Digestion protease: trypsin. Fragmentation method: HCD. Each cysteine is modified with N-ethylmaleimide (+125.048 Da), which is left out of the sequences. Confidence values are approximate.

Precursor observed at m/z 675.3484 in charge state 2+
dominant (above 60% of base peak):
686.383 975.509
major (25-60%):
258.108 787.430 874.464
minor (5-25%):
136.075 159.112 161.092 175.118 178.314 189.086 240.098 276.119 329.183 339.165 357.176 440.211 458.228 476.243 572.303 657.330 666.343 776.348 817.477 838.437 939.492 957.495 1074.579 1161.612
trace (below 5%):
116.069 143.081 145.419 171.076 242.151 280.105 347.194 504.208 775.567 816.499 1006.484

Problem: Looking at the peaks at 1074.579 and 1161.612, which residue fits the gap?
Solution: The peaks are 87.033 apart, matching serine (S) with residue mass 87.032.

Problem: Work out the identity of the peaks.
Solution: 175.118 (y1+ +R); 686.383 (y6+); 787.430 (y7+ +T); 975.509 (y9+ +TS); 1074.579 (y10+ +V); 1161.612 (y11+ +S); 189.086 (b2+ +TS); 276.119 (b3+ +S); 572.303 (y5-NH3+); 957.495 (y9-H2O+); 171.076 (b2-H2O+); 258.108 (b3-H2O+); 357.176 (b4-H2O+); 458.228 (b5-H2O+); 161.092 (a2+); 666.343 (precursor-H2O++)

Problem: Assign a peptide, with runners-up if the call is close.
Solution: TSSVTSTPLSVDR
Chance of being right: 99%
Could also be: n/a

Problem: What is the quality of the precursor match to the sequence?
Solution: Error -0.9 ppm vs. calculated m/z 675.3490.

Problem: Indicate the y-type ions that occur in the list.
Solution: y1, y6, y7, y9, y10 and y11.

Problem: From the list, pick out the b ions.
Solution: b2 and b3.

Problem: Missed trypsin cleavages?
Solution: No.